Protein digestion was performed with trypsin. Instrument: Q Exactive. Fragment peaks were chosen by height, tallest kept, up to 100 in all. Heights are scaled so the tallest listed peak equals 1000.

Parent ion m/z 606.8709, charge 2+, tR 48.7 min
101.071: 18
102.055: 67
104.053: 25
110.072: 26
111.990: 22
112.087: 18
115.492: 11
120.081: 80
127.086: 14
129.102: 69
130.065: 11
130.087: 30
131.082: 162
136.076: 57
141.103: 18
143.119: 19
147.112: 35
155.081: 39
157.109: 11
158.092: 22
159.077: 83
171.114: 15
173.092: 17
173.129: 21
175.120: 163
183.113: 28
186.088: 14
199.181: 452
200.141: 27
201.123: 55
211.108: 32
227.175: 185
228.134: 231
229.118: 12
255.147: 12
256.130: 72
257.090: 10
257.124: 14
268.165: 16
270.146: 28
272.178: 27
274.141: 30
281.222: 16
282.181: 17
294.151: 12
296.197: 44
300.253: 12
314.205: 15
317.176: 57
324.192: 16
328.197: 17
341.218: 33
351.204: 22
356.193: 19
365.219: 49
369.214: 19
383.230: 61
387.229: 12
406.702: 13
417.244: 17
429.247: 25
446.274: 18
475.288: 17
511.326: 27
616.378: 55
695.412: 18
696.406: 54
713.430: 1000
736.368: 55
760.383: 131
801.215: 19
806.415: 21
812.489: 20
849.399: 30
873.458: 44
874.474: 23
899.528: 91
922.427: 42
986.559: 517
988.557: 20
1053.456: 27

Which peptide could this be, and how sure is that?
LISSVPGLTGIR
How sure: near certain

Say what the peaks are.
175.120	y1
446.274	y4
616.378	y6
713.430	y7
812.489	y8
899.528	y9
986.559	y10
227.175	b2
314.205	b3
157.109	y1-H2O
158.092	y1-NH3
328.197	y3-NH3
429.247	y4-NH3
695.412	y7-H2O
696.406	y7-NH3
296.197	b3-H2O
383.230	b4-H2O
199.181	a2
127.086	PG-CO internal
131.082	TG-CO internal
143.119	GL-CO internal
155.081	PG internal
159.077	TG internal
171.114	GL internal
173.129	IS-CO internal
183.113	IS-H2O internal
201.123	IS internal
256.130	SSV-H2O internal
268.165	PGL internal
274.141	SSV internal
369.214	PGLT internal
112.087	imm R-NH3

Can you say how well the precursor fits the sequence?
The calculated m/z is 606.8692, so the error is +2.9 ppm.

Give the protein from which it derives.
Uncharacterized protein (TPE_2300, S6A912, Treponema pedis), residues 100 to 111.